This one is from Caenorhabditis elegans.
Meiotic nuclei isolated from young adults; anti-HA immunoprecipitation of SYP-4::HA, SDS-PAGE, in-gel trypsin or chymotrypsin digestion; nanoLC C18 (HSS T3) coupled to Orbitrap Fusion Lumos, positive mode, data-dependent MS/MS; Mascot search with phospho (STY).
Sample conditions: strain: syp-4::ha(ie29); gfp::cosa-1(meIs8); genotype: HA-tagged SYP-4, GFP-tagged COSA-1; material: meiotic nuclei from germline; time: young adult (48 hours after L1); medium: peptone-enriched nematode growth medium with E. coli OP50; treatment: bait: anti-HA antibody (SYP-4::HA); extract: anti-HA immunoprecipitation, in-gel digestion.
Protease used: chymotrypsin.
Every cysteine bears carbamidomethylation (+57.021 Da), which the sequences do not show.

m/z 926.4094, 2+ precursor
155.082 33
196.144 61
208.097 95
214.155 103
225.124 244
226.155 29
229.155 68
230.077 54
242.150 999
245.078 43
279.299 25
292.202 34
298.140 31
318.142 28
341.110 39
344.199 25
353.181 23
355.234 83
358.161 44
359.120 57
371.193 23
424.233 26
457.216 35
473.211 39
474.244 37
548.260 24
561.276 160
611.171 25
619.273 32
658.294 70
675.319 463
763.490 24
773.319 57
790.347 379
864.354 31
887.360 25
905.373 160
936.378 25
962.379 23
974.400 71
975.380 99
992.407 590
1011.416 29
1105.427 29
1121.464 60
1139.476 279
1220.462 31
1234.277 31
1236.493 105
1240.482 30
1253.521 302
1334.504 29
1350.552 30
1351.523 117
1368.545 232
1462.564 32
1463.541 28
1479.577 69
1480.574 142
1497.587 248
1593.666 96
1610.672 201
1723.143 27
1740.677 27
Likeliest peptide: LQIEDNFSDDNSRNGQ, 0.99
Mods: none | Monoisotopic mass: 1850.8031 Da | Cleavages seen: 12 of 15 | Protein: Innexin (inx-13, O44887) | Organism: Caenorhabditis elegans | Observed mass: 1850.804 Da | Cleavage: one end was not made by the enzyme | Order not shown by the fragments: L1-Q2, N14-Q16
Fragment annotation: 242.150 (b(2)) | 992.407 (y(9)) | 675.319 (y(6)) | 790.347 (y(7)) | 1253.521 (y(11)) | 1139.476 (y(10)) | 1497.587 (y(13)) | 225.124 (b(2)-NH3) | 1368.545 (y(12)) | 1610.672 (y(14)) | 905.373 (y(8)) | 561.276 (y(5)) | 1480.574 (y(13)-NH3) | 1351.523 (y(12)-NH3) | 1236.493 (y(11)-NH3) | 214.155 (a(2)) | 975.380 (y(9)-NH3) | 355.234 (b(3)) | 974.400 (y(9)-H2O) | 658.294 (y(6)-NH3) | 1479.577 (y(13)-H2O) | 1121.464 (y(10)-H2O) | 773.319 (y(7)-NH3) | 359.120 (int(EDN)) | 230.077 (int(DN)) | 358.161 (int(IED)) | 245.078 (int(ED)) | 473.211 (int(DNSR)) | 341.110 (int(EDN-H2O)) | 474.244 (y(4)) | 457.216 (y(4)-NH3) | 318.142 (y(3)) | 887.360 (y(8)-H2O) | 353.181 (int(QIE-H2O)) | 371.193 (int(QIE))